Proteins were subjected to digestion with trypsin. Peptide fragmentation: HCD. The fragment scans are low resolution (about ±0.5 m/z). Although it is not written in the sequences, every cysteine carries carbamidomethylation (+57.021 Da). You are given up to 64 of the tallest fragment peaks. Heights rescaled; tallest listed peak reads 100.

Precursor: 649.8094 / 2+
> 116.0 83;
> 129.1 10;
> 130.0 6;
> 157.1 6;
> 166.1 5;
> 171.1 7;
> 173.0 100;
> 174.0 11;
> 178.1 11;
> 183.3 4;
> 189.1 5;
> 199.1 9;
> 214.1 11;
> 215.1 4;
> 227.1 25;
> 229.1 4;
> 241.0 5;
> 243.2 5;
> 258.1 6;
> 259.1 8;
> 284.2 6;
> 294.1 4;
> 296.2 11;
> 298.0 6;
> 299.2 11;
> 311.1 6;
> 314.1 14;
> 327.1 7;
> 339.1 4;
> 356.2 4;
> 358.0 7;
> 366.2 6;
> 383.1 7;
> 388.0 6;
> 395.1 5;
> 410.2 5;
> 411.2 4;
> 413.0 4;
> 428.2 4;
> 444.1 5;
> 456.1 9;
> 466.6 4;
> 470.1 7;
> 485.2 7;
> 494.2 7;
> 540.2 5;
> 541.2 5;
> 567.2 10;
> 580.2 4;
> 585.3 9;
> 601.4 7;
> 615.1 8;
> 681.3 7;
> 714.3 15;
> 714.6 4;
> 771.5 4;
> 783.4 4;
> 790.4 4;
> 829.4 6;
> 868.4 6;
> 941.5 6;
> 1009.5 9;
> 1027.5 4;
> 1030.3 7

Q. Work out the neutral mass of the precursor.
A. With 1.00728 as the proton mass, (m/z − 1.00728) × 2 = 1297.604 Da.

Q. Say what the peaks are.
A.
116.0,y1 +P
173.0,y2 +G
157.1,b2 +VG
214.1,b3 +G
327.1,b4 +L
456.1,b5 +E
1027.5,b10
470.1,y5-H2O
1009.5,b10-H2O
129.1,a2
299.2,a4
428.2,a5
783.4,a8
567.2,b6-H2O or y6-H2O
585.3,y6 or b6
714.3,y7 or b7

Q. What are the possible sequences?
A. VGGLEEEPESVGP - 99%

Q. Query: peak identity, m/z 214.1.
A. At m/z 214.1 the ion is b3, which denotes the first 3 residues (VGG), charge 1+.

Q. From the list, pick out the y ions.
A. y1 and y2.

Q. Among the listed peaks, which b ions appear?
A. b2, b3, b4, b5 and b10.